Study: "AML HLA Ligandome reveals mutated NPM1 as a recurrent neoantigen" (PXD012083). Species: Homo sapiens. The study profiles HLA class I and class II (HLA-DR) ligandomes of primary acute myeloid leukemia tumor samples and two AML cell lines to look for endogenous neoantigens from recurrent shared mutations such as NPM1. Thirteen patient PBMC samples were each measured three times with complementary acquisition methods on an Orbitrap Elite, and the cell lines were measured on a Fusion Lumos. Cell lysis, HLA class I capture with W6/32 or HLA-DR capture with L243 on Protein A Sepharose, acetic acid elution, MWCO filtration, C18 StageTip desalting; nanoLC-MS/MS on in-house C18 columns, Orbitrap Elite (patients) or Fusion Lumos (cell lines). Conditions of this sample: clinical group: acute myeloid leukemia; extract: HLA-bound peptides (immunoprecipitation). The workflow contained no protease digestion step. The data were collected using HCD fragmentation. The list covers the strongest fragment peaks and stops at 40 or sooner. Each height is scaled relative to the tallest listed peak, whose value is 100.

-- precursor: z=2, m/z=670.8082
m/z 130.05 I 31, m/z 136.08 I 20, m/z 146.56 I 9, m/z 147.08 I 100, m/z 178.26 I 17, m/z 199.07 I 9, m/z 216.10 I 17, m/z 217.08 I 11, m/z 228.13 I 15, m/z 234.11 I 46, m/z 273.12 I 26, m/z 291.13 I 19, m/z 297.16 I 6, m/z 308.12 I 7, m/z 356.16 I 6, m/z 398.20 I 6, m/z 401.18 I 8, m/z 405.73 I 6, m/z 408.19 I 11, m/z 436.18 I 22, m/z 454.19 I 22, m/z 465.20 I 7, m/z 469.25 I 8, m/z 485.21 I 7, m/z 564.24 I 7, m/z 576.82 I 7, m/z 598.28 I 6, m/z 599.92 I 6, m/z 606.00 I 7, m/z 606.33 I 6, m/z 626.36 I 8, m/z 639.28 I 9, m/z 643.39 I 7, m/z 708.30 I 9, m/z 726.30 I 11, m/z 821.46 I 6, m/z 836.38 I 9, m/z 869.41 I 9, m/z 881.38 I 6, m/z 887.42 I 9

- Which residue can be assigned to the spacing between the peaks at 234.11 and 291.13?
  The gap comes to 57.02. The residue that fits is glycine (G), residue mass 57.02.

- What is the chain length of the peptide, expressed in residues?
  15 residues.

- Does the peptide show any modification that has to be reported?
  No reportable modification.

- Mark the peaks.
  147.08 y1 +Q | 234.11 y2 +S | 291.13 y3 +G | 454.19 y4 +Y | 639.28 y7 +GGA | 726.30 y8 +S | 228.13 b2 +LN | 887.42 b11 | 130.05 y1-NH3 | 216.10 y2-H2O | 217.08 y2-NH3 | 273.12 y3-H2O | 436.18 y4-H2O | 564.24 y6-H2O | 708.30 y8-H2O | 297.16 b3-H2O | 398.20 b4-H2O | 469.25 b5-H2O | 598.28 b7-NH3 | 869.41 b11-H2O | 308.12 internal-YGS | 136.08 imm Y

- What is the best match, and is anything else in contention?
  LNSTAGASGGAYGSQ
Reliability: near certain

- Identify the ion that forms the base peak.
  The signal at m/z 147.08 is annotated y1: the last residue (Q), charge 1+.

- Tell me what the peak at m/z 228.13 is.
  The ion b2 accounts for m/z 228.13: the first 2 residues (LN), charge 1+.